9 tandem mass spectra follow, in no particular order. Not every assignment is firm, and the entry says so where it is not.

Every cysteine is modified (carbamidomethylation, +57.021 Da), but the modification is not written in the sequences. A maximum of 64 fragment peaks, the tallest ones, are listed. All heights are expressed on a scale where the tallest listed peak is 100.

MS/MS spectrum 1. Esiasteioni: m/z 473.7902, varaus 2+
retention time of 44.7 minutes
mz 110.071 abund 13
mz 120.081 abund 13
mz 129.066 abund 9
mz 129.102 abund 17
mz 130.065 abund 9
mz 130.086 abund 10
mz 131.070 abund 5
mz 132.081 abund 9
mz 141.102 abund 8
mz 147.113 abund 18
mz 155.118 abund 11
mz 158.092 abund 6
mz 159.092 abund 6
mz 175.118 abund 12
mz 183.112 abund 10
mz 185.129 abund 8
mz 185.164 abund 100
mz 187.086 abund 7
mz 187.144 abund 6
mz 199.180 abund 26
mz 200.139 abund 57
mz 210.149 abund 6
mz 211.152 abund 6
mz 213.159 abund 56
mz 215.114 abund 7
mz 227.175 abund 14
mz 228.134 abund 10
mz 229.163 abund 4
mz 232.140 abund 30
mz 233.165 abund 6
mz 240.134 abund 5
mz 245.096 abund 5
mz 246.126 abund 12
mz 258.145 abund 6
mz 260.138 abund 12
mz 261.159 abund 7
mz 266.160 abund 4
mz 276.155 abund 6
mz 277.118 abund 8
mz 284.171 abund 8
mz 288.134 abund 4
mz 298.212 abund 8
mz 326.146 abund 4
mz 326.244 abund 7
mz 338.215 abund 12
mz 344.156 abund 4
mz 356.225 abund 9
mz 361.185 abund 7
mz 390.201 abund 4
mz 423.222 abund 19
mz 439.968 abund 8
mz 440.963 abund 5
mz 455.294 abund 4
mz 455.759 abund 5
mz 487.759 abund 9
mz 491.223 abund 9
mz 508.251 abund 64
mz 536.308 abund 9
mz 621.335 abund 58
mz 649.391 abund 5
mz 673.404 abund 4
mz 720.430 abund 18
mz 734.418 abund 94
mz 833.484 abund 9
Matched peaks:
* 175.12 = y1+ +R
* 232.14 = y2+ +G
* 361.19 = y3+ +E
* 508.25 = y4+ +F
* 621.34 = y5+ +I
* 734.42 = y6+ +I
* 833.48 = y7+ +V
* 213.16 = b2+ +LV
* 326.24 = b3+ +I
* 158.09 = y1-NH3+
* 215.11 = y2-NH3+
* 344.16 = y3-NH3+
* 491.22 = y4-NH3+
* 185.16 = a2+
* 199.18 = internal II-CO
* 227.18 = internal II
* 233.17 = internal IF-CO
* 261.16 = internal IF
* 277.12 = internal FE
* 390.20 = internal IFE
* 120.08 = F immonium
Best match: LVIIFEGR (tentative) or LVILFEGR (tentative)
Mass alone cannot separate the I and L versions.

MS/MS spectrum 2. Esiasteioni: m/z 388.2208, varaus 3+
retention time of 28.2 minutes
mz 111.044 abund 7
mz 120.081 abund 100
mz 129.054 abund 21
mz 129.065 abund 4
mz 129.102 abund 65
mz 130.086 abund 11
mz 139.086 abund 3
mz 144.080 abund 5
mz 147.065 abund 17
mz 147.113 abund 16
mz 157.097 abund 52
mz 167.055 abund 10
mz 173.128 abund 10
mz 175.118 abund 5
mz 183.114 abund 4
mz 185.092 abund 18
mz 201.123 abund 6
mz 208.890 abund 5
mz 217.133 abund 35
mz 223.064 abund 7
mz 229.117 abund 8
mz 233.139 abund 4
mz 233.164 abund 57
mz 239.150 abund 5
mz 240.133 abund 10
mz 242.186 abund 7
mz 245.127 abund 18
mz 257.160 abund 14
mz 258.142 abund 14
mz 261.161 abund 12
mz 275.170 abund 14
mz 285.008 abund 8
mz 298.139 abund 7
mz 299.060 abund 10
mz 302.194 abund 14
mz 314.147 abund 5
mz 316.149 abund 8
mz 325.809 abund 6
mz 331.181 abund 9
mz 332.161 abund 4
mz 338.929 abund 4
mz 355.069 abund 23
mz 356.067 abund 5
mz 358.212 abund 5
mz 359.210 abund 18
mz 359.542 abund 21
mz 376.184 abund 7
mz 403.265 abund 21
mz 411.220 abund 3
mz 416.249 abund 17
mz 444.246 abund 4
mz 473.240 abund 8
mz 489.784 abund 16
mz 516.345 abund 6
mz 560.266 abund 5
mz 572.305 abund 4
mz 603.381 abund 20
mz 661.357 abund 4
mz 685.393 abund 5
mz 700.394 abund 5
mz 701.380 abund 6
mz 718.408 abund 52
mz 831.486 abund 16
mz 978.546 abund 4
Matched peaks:
* 147.11 = y1+ +K
* 275.17 = y2+ +Q
* 403.27 = y3+ +K
* 516.35 = y4+ +L
* 603.38 = y5+ +S
* 302.19 = y5++
* 718.41 = y6+ +D
* 831.49 = y7+ +L
* 416.25 = y7++
* 489.78 = y8++ +F
* 359.21 = y9+++ +P
* 185.09 = b2+ +SP
* 332.16 = b3+ +F
* 560.27 = b5+ +LD
* 129.10 = y1-H2O+
* 130.09 = y1-NH3+
* 257.16 = y2-H2O+
* 258.14 = y2-NH3+
* 700.39 = y6-H2O+
* 701.38 = y6-NH3+
* 314.15 = b3-H2O+
* 157.10 = a2+
* 173.13 = internal SL-CO
* 183.11 = internal SL-H2O
* 201.12 = internal SL
* 217.13 = internal PF-CO
* 229.12 = internal LD
* 233.16 = internal FL-CO
* 242.19 = internal LK
* 245.13 = internal PF
* 261.16 = internal FL
* 298.14 = internal LDS-H2O
* 316.15 = internal LDS
* 358.21 = internal PFL
* 376.18 = internal FLD
* 444.25 = internal DSLK
* 473.24 = internal PFLD
* 120.08 = F immonium
* 359.54 = y9+++ M+1
Best match: SPFLDSLKQK (firm)

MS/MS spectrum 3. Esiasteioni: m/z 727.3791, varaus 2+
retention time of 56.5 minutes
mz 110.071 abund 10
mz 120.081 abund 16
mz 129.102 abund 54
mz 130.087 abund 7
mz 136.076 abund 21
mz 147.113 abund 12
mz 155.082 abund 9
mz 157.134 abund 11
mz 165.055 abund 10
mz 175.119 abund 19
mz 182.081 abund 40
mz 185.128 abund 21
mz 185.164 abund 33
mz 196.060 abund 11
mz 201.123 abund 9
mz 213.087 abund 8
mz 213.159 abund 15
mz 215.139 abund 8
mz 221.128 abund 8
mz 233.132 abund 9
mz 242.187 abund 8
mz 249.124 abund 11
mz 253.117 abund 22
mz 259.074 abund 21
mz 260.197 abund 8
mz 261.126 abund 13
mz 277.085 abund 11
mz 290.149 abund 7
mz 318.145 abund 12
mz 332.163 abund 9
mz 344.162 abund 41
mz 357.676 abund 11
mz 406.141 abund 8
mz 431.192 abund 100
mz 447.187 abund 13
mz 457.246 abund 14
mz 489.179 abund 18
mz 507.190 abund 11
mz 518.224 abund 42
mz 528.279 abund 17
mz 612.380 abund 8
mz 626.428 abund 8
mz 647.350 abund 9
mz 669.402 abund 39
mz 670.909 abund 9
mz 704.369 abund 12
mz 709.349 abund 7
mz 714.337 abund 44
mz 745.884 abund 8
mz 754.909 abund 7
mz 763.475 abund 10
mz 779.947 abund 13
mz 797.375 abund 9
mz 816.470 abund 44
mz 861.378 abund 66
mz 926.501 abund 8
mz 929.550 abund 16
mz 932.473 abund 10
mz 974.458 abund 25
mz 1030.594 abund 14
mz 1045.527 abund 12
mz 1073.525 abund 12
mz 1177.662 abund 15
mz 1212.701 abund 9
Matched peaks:
* 175.12 = y1+ +R
* 612.38 = y5+
* 669.40 = y6+ +G
* 816.47 = y7+ +F
* 929.55 = y8+ +L
* 1030.59 = y9+ +T
* 1177.66 = y10+ +F
* 277.09 = b2+ +EM[Oxidation]
* 213.09 = b2-CH4SO+
* 259.07 = b2-H2O+
* 406.14 = b3-H2O+
* 507.19 = b4-H2O+
* 120.08 = F immonium
Best match: EM[Oxidation]FTLFGPQLVR (firm)

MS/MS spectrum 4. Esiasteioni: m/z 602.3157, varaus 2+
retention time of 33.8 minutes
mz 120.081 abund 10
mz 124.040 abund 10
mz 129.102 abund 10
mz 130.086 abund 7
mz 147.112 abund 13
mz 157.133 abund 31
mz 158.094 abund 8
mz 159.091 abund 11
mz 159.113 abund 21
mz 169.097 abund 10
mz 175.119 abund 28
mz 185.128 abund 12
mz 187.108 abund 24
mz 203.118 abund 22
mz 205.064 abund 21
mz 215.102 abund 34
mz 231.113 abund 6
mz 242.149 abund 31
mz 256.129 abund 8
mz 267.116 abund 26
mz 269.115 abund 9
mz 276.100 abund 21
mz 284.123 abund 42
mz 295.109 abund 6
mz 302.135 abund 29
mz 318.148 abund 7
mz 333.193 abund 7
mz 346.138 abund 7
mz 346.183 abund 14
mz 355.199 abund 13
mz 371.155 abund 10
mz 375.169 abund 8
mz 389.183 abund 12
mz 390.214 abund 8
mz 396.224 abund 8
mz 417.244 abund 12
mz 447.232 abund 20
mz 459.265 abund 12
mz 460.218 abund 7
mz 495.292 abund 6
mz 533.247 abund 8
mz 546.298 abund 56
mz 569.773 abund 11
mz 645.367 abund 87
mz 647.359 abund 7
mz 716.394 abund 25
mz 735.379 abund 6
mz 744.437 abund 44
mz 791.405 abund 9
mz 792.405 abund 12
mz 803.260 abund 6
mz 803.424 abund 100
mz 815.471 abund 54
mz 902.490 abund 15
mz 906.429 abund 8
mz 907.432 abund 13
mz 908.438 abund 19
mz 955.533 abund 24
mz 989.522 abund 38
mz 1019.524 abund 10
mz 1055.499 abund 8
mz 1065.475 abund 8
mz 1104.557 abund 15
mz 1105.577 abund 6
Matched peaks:
* 175.12 = y1+ +R
* 417.24 = y3+ +IE
* 716.39 = y6+ +LGE
* 803.42 = y7+ +S
* 902.49 = y8+ +V
* 989.52 = y9+ +S
* 1104.56 = y10+ +D
* 215.10 = b2+ +VD
* 302.14 = b3+ +S
* 158.09 = y1-NH3+
* 284.12 = b3-H2O+
* 187.11 = a2+
Best match: VDSVSLGEIER (firm)

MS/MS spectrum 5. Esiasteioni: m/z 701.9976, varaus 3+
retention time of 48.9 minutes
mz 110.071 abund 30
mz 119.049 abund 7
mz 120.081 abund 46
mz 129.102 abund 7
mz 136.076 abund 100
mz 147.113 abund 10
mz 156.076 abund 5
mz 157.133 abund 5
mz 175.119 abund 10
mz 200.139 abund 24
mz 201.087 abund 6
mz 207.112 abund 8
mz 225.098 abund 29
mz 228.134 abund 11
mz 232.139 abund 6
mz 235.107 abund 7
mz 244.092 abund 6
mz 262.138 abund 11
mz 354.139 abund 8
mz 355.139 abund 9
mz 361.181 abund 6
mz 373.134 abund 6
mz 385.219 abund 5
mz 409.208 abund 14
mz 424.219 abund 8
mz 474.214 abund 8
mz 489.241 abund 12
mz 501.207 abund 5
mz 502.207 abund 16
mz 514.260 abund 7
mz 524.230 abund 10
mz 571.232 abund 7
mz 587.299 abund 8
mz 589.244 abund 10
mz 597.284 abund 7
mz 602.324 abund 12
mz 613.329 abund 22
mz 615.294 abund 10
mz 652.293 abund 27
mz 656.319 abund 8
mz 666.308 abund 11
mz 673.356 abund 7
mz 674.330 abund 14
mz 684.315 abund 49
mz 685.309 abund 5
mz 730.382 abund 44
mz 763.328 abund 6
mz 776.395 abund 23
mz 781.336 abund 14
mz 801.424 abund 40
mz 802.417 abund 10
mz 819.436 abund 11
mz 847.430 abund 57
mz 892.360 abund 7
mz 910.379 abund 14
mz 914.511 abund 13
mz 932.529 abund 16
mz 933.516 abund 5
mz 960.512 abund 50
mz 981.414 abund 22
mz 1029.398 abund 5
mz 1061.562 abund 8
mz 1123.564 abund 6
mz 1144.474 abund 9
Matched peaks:
* 147.11 = y1+ +K
* 262.14 = y2+ +D
* 409.21 = y3+ +F
* 524.23 = y4+ +D
* 652.29 = y6+ +GA
* 781.34 = y7+ +E
* 910.38 = y8+ +E
* 981.41 = y9+ +A
* 1144.47 = y10+ +Y
* 385.22 = b3+ +RLD
* 514.26 = b4+ +E
* 613.33 = b5+ +V
* 776.40 = b6+ +Y
* 847.43 = b7+ +A
* 424.22 = b7++
* 960.51 = b8+ +L
* 1123.56 = b9+ +Y
* 129.10 = y1-H2O+
* 763.33 = y7-H2O+
* 892.36 = y8-H2O+
* 819.44 = a7+
* 201.09 = internal AE
* 207.11 = internal YA-CO
* 235.11 = internal YA
* 244.09 = internal GAD
* 373.13 = internal EGAD
* 120.08 = F immonium
* 136.08 = Y immonium
Best match: RLDEVYALYAEEGADFDK (good)

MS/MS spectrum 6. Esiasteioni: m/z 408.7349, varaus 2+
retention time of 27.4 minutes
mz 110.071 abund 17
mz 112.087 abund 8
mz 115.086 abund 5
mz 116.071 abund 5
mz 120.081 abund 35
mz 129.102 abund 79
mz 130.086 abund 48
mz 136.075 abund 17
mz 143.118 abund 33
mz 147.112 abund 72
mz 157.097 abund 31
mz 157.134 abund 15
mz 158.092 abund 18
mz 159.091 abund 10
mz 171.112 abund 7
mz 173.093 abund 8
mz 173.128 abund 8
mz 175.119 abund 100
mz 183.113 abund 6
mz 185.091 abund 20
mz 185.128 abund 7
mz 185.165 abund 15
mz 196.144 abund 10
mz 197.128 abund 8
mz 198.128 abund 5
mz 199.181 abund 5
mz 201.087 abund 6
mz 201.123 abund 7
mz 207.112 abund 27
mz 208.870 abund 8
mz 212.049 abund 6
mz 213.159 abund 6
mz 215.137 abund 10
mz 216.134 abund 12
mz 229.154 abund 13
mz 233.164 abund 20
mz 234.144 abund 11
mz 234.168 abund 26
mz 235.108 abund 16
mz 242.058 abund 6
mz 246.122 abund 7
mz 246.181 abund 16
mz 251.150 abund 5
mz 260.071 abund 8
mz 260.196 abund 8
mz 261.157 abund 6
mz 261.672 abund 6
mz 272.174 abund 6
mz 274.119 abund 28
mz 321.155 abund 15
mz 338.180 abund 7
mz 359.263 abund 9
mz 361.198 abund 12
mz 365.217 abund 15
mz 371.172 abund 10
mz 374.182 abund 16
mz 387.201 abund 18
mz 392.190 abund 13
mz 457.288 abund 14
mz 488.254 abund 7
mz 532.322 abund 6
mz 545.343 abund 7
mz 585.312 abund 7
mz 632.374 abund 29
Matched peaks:
* 147.11 = y1+ +K
* 246.18 = y2+ +V
* 359.26 = y3+ +I
* 545.34 = y4+ +W
* 632.37 = y5+ +S
* 365.22 = y6++ +P
* 185.09 = b2+ +SP
* 129.10 = y1-H2O+
* 130.09 = y1-NH3+
* 229.15 = y2-NH3+
* 157.10 = a2+
* 371.17 = internal PSW
* 387.20 = internal SWI
* 159.09 = W immonium
Best match: SPSWIVK (firm)

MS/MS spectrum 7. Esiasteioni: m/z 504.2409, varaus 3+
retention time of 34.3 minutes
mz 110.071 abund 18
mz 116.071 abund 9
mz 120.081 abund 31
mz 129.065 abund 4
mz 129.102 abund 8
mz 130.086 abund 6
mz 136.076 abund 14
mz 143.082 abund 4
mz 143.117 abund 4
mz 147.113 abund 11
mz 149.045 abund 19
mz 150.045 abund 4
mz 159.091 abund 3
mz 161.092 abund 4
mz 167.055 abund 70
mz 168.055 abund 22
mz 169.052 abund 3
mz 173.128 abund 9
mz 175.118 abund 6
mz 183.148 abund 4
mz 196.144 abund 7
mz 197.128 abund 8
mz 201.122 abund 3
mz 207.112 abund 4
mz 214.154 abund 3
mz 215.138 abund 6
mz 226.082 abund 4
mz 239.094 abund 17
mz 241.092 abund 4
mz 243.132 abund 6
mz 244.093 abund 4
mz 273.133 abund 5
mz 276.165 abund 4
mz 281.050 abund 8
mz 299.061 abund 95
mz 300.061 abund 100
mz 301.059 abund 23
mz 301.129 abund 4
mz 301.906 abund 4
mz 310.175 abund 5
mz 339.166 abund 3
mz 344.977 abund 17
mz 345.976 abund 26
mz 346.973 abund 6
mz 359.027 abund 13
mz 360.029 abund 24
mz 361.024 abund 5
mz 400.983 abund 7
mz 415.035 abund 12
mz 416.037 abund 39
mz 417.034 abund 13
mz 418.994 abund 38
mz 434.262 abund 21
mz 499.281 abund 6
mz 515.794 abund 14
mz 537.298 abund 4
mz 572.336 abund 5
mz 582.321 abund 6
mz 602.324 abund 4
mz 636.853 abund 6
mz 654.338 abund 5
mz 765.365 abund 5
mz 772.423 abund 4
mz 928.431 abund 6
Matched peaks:
* 175.12 = y1+ +R
* 765.37 = y6+
* 928.43 = y7+ +Y
* 161.09 = a2+
* 110.07 = H immonium
* 120.08 = F immonium
* 136.08 = Y immonium
* 159.09 = W immonium
Best match: STSGIHYFAEGWR (speculative) or STSGLHYFAEGWR (speculative)
Mass alone cannot separate the I and L versions.

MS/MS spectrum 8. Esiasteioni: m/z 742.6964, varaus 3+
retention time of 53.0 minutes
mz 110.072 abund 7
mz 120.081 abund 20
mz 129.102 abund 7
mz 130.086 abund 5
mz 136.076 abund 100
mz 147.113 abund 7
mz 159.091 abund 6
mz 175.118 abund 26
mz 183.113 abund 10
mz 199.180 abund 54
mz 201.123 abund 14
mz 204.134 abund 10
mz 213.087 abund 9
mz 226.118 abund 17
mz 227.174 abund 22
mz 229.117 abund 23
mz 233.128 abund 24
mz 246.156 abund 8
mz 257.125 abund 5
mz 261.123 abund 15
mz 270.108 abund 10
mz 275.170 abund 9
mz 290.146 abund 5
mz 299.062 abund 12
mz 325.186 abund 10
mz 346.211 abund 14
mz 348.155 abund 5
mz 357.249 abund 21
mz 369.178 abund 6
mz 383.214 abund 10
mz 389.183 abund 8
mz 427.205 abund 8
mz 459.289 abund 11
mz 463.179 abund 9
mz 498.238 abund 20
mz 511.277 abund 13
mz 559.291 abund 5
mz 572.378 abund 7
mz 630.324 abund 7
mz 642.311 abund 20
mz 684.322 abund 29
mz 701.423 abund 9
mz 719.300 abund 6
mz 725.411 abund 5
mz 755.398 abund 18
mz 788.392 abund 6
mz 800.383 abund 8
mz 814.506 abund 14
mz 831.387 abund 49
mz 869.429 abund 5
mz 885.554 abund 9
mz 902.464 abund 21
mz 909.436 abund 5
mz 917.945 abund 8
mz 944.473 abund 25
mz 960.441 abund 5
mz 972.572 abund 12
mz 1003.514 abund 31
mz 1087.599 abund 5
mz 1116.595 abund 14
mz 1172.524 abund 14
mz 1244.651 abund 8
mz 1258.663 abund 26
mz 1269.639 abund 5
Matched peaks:
* 175.12 = y1+ +R
* 246.16 = y2+ +A
* 383.21 = y3+ +H
* 511.28 = y4+ +Q
* 642.31 = y5+ +M
* 755.40 = y6+ +L
* 902.46 = y7+ +F
* 1003.51 = y8+ +T
* 1116.60 = y9+ +L
* 1244.65 = y10+ +Q
* 869.43 = y14++
* 917.95 = y15++ +P
* 229.12 = b2+ +LD
* 909.44 = y15-NH3++
* 201.12 = a2+
* 348.16 = internal PYS
* 463.18 = internal PYSD
* 719.30 = internal PYSDQQ
* 110.07 = H immonium
* 120.08 = F immonium
* 136.08 = Y immonium
Best match: LDYPYSDQQLTFLMQHAR (firm)

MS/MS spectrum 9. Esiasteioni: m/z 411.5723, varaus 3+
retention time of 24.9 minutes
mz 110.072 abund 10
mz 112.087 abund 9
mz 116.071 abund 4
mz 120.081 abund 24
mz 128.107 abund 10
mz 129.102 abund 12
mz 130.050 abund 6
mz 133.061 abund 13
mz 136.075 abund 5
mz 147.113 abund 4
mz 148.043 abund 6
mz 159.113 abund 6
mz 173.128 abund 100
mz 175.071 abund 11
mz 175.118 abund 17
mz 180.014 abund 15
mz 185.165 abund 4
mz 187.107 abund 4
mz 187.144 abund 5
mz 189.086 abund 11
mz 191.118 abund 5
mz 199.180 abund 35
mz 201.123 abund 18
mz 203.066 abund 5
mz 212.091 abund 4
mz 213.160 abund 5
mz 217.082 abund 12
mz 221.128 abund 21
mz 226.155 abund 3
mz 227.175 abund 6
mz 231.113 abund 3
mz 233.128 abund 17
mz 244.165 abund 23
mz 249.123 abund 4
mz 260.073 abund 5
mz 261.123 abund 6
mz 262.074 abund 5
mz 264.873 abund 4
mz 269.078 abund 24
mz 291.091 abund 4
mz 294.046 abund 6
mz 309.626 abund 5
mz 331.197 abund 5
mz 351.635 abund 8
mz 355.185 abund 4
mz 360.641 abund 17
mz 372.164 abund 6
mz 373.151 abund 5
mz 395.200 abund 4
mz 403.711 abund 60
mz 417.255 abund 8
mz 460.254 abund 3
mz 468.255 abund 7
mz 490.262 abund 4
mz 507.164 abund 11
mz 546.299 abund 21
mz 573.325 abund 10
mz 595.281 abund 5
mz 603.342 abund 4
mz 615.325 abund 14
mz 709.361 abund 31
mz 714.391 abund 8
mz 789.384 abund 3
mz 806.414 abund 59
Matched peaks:
* 175.12 = y1+ +R
* 417.26 = y3+ +NK
* 546.30 = y4+ +E
* 709.36 = y5+ +Y
* 355.19 = y5++
* 806.41 = y6+ +P
* 403.71 = y6++
* 460.25 = y7++ +I
* 201.12 = b2+ +TV
* 789.38 = y6-NH3+
* 395.20 = y6-NH3++
* 173.13 = a2+
* 185.17 = internal VL-CO
* 199.18 = internal LI-CO
* 213.16 = internal VL
* 227.18 = internal LI
* 233.13 = internal PY-CO
* 261.12 = internal PY
* 112.09 = R-NH3 immonium
* 136.08 = Y immonium
Best match: TVLIPYENKR (firm)

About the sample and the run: Peptides were generated by digestion with trypsin. Run on Q Exactive, fragmented with HCD.